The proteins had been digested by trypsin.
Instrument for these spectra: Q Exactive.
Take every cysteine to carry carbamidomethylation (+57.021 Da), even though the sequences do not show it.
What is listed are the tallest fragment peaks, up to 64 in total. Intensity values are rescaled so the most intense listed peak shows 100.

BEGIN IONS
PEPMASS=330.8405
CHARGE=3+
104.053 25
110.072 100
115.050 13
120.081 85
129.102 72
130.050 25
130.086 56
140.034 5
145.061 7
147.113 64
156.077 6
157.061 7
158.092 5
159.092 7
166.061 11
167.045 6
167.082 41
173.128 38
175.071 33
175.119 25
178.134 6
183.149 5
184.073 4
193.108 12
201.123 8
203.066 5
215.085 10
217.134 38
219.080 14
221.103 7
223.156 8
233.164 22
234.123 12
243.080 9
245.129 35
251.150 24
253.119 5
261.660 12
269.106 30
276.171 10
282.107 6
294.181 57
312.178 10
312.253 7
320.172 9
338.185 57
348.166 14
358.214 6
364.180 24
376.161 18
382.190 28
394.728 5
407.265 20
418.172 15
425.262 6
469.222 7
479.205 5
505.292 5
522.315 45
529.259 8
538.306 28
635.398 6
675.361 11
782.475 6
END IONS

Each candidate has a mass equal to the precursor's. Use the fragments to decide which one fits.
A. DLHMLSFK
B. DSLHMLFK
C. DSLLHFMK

B = DSLHMLFK. b and y ions that find a matching peak: 2 for A, 8 for B and 5 for C.

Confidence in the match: 99%
Fragment annotation: y1 at 147.113 | y2 at 294.181 | y3 at 407.265 | y4 at 538.306 | y5 at 675.361 | y5²⁺ at 338.185 | y6²⁺ at 394.728 | b2 at 203.066 | y1-H2O at 129.102 | y1-NH3 at 130.086 | y2-H2O at 276.171 | a2 at 175.071 | int. SL-CO at 173.128 | int. SL at 201.123 | int. LH-CO at 223.156 | int. LH at 251.150 | int. HM at 269.106 | int. LHM at 382.190 | int. SLHM at 469.222 | int. HMLF at 529.259 | imm M at 104.053 | imm H at 110.072 | imm F at 120.081